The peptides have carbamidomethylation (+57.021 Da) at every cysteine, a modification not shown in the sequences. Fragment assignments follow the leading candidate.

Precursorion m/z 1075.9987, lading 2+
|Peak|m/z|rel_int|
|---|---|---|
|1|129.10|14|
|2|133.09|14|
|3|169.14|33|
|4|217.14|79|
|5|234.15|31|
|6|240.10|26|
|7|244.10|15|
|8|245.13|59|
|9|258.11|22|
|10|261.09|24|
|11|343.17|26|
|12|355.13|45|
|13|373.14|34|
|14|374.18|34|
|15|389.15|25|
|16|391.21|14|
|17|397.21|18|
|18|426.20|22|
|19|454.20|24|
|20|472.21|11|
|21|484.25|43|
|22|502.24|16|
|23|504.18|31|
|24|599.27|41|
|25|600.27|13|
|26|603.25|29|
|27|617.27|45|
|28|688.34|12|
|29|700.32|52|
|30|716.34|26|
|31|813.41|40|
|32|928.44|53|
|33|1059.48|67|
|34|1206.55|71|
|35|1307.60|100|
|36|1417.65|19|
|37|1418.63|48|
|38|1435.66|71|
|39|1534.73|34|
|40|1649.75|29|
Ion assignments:
- y2 +SK, 234.15
- y3 +Y, 397.21
- y4 +S, 484.25
- y5 +D, 599.27
- y6 +T, 700.32
- y7 +L, 813.41
- y8 +D, 928.44
- y9 +M, 1059.48
- y10 +F, 1206.55
- y11 +T, 1307.60
- y12 +Q, 1435.66
- y13 +V, 1534.73
- y14 +D, 1649.75
- b2 +IM, 245.13
- b3 +E, 374.18
- b4 +Q, 502.24
- b5 +D, 617.27
- b6 +V, 716.34
- y1-H2O, 129.10
- y12-H2O, 1417.65
- y12-NH3, 1418.63
- a2, 217.14
- a6, 688.34
- int(EQ-H2O), 240.10
- int(QD), 244.10
- int(EQ), 258.11
- int(ME), 261.09
- int(QDV), 343.17
- int(EQD-H2O), 355.13
- int(EQD), 373.14
- int(MEQ), 389.15
- int(EQDV), 472.21
- int(MEQD), 504.18
Ranked matches:
1. IMEQDVQTFMDLTDSYSK (0.99)
Elemental formula: C92H143N21O34S2 | Calculated monoisotopic mass: 2149.9548 Da | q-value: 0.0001 | Neutral mass: 2149.983 Da

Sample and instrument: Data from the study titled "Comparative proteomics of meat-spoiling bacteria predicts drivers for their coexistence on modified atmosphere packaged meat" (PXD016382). Experimental condition: material: bacterial cells; medium: meat simulation medium; time: exponential growth phase. For digestion, trypsin was used. MS instrument: Q Exactive HF-X | fragmentation: HCD.